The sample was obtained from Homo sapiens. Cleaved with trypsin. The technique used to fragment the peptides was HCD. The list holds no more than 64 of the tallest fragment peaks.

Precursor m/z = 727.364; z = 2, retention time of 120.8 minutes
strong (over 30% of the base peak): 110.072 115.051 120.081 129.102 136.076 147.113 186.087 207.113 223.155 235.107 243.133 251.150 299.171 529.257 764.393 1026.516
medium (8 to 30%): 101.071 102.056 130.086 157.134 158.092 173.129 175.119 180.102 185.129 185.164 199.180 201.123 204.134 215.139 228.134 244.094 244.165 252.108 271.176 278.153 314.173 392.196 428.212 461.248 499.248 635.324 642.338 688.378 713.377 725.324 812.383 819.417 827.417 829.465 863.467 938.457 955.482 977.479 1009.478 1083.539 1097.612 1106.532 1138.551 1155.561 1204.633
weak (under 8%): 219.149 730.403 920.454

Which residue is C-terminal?
Residue: lysine (K).

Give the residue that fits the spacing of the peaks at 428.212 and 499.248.
The spacing comes out at 71.036. That corresponds to alanine (A), residue mass 71.037.

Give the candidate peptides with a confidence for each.
[+43.0058]-AALEAQNALHNMK
How sure: 0.99
Runners-up: none close

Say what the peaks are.
147.113 [y1+] | 278.153 [y2+] | 392.196 [y3+] | 529.257 [y4+] | 642.338 [y5+] | 713.377 [y6+] | 827.417 [y7+] | 955.482 [y8+] | 1026.516 [y9+] | 1155.561 [y10+] | 115.051 [b1+] | 186.087 [b2+] | 299.171 [b3+] | 428.212 [b4+] | 499.248 [b5+] | 812.383 [b8+] | 129.102 [y1-H2O+] | 130.086 [y1-NH3+] | 938.457 [y8-NH3+] | 1009.478 [y9-NH3+] | 158.092 [a2+] | 271.176 [a3+] | 157.134 [internal AL-CO] | 185.129 [internal AL] | 215.139 [internal LE-CO] | 223.155 [internal LH-CO] | 243.133 [internal LE] | 251.150 [internal LH] | 252.108 [internal HN] | 314.173 [internal ALE] | 101.071 [imm. Q] | 102.056 [imm. E] | 110.072 [imm. H]

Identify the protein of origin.
CUGBP Elav-like family member 1 (CELF1, Q92879), residues 71 to 83.

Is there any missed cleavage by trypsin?
Count: 0.

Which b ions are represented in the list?
b1, b2, b3, b4, b5 and b8.

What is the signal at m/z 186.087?
m/z: 186.087 | Ion: b2+ | Description: the first 2 residues (AA), charge 1+